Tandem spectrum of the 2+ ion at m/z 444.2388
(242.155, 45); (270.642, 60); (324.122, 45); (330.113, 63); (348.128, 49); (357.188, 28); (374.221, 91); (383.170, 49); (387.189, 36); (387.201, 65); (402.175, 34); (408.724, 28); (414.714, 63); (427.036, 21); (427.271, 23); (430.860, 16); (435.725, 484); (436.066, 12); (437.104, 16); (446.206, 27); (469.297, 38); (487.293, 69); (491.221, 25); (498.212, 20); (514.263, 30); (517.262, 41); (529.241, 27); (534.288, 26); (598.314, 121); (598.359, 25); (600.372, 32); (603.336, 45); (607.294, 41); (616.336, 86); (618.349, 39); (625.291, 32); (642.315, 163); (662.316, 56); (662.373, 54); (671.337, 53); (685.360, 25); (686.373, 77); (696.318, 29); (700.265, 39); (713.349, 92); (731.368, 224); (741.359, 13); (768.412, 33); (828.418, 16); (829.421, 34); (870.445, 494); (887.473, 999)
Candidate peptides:
* RDELQAR [firm, 99%]
Mods: none | Theoretical neutral mass: 886.4621 Da | Precursor mass error: +1.1 ppm | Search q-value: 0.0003 | Source protein: Malate synthase G (glcB, Q57BM8) | Protein positions: 62-68 | Organism: Brucella abortus | Observed mass: 886.463 Da | Stretches of unproven order: none
Fragment ions:
357.188  b6(2+)
374.221  y3
383.170  b3-H2O
435.725  parent-NH3(2+)
487.293  y4
514.263  b4
616.336  y5
625.291  b5-NH3
642.315  b5
685.360  a6
696.318  b6-NH3
713.349  b6
731.368  y6

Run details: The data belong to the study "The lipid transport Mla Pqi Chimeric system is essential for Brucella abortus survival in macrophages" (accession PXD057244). The sample comes from Brucella abortus. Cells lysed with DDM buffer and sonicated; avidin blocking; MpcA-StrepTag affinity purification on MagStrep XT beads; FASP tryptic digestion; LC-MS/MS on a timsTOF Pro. Digestion was done with trypsin. Acquisition instrument: timsTOF Pro.